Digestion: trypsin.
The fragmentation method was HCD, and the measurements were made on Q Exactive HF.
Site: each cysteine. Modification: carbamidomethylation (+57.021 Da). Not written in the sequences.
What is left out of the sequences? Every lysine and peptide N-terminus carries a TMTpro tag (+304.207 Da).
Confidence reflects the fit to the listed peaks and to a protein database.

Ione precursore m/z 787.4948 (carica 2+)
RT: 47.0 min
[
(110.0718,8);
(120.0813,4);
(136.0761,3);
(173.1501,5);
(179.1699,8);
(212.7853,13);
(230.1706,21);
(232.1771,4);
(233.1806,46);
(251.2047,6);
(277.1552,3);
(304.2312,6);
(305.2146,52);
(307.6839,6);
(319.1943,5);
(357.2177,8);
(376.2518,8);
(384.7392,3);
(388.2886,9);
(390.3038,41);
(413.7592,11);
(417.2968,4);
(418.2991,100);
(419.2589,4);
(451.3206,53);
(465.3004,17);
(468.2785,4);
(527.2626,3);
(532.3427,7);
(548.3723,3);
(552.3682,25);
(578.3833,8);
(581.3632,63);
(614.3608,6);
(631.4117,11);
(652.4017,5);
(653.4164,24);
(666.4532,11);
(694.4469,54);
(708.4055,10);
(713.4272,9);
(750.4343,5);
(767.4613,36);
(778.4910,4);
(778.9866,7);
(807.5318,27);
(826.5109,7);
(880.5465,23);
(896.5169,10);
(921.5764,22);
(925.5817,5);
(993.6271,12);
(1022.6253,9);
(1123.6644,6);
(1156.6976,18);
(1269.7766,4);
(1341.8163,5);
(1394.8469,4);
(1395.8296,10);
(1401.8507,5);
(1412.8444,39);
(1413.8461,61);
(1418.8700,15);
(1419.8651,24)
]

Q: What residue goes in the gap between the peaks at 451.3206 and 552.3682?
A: The spacing comes out at 101.0476. That corresponds to threonine (T), residue mass 101.0477.

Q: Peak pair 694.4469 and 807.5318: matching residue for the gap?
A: The difference is 113.0849, which corresponds to leucine or isoleucine (L/I), residue mass 113.0841.

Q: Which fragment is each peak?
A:
- y1+, 451.3206
- y2+, 552.3682
- y3+, 653.4164
- y4+, 767.4613
- y5+, 880.5465
- y6+, 993.6271
- y7+, 1156.6976
- b1+, 418.2991
- b2+, 581.3632
- b3+, 694.4469
- b4+, 807.5318
- b5+, 921.5764
- b6+, 1022.6253
- b7+, 1123.6644
- y4-NH3+, 750.4343
- a1+, 390.3038
- a3+, 666.4532
- prec-H2O++, 778.4910
- prec-NH3++, 778.9866
- int YL, 277.1552
- imm(Y), 136.0761
- whole tag, 305.2146

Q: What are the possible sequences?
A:
1. LYLLNTTK - almost certain

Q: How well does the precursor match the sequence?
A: The theoretical value, m/z 787.4941, yields a relative error of +0.9 ppm.

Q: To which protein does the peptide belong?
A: DNA mismatch repair protein Mlh1 (MLH1, P40692), residues 547 to 554.

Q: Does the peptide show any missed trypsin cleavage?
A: There are none.

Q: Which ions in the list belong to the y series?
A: y1, y2, y3, y4, y5, y6 and y7.